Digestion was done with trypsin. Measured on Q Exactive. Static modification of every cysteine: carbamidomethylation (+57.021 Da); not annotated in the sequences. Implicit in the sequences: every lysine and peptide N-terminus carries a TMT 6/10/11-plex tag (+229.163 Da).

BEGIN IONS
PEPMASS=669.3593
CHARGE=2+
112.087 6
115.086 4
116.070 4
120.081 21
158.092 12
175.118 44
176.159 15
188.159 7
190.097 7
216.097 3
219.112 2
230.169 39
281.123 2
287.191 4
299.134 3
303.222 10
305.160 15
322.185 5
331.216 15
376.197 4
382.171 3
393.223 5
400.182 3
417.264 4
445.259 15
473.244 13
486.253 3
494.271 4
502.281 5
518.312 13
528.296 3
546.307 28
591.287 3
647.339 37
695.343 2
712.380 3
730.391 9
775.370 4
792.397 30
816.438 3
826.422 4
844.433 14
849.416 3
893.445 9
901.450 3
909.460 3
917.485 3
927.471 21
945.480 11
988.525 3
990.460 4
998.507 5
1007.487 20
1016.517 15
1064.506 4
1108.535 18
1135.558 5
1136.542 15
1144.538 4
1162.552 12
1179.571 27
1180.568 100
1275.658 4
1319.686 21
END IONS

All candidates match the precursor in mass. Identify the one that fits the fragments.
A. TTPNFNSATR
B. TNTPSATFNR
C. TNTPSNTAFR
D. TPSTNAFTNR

Candidate C: TNTPSNTAFR.

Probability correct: 90%
Fragment matches:
immonium R-NH3 112.087
immonium F 120.081
y1-NH3 158.092
y1 175.118
internal NT 216.097
internal AF 219.112
tag ion 230.169
internal PSN-H2O 281.123
internal PSN 299.134
a1 303.222
y2-NH3 305.160
y2 322.185
b1 331.216
y3-NH3 376.197
y3 393.223
internal NTPS 400.182
a2 417.264
b2 445.259
y4 494.271
a3 518.312
b3-H2O 528.296
b3 546.307
y5-NH3 591.287
y6 695.343
b5-H2O 712.380
b5 730.391
y7-NH3 775.370
y7 792.397
a6 816.438
b6-H2O 826.422
b6 844.433
y8 893.445
a7 917.485
b7-H2O 927.471
b7 945.480
a8 988.525
y9-NH3 990.460
b8-H2O 998.507
y9 1007.487
b8 1016.517